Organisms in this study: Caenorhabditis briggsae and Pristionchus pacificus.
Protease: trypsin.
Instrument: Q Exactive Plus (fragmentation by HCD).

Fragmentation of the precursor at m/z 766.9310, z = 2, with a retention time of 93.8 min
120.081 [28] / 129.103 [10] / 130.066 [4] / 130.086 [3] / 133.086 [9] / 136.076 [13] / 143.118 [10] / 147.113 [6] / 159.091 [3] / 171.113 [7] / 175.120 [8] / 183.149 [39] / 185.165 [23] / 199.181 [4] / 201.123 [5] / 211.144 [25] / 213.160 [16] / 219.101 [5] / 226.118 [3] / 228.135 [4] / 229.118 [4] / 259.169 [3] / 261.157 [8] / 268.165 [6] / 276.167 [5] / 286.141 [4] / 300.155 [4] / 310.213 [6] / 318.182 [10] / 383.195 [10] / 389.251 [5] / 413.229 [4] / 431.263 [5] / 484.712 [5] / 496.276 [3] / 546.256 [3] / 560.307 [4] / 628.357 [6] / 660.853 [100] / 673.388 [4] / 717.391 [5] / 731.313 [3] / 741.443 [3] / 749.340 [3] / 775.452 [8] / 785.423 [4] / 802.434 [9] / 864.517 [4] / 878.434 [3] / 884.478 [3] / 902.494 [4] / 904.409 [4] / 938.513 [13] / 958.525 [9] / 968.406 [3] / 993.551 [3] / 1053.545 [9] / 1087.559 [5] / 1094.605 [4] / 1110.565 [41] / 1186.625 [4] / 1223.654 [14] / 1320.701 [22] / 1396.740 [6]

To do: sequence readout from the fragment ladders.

The precursor at m/z 766.9310, charge 2+, has a neutral mass of 1531.847 Da.

Beginning at water plus a proton (19.018), read the y ions from the C-terminus:
y1 175.120: +156.102 = R
y2 276.167: +101.047 = T
y3 389.251: +113.084 = L/I
y? 775.452: +386.201 = a gap, left open
y? 938.513: +163.061 = Y
y? 1053.545: +115.032 = D
y? 1110.565: +57.020 = G
y? 1223.654: +113.089 = L/I
y? 1320.701: +97.047 = P
Subtract the last y ion from the whole peptide (MH+): 212.15 = a gap that may be L/I + V (this step gives no order)

Stepping through the b ions from the N-terminus, beginning from a proton (1.007):
b2 213.160: +212.153 = a gap that may be L/I + V (this step gives no order)
b3 310.213: +97.053 = P

Putting the steps together: (212.153 Da)PLGDY(386.201 Da)LTR. This is not a full sequence. Any L could be I.

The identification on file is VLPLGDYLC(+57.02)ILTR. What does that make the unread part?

212.153 Da is VL, whose residues add up to 212.152.
386.201 Da is LC(+57.02)I, whose residues add up to 386.199.
The whole peptide comes to 1531.843 Da, against 1531.847 measured.

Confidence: confident
Peak annotations: 136.076 immonium Y, 143.118 int. LG-28, 171.113 int. LG, 175.120 y1, 183.149 int. LP-28, 185.165 a2, 211.144 int. LP, 213.160 b2, 268.165 int. PLG, 276.167 y2, 286.141 int. LGD, 310.213 b3, 383.195 int. PLGD, 389.251 y3, 546.256 int. PLGDY, 660.853 y11^2+, 717.391 y12^2+, 775.452 y6, 938.513 y7, 1053.545 y8, 1110.565 y9, 1223.654 y10, 1320.701 y11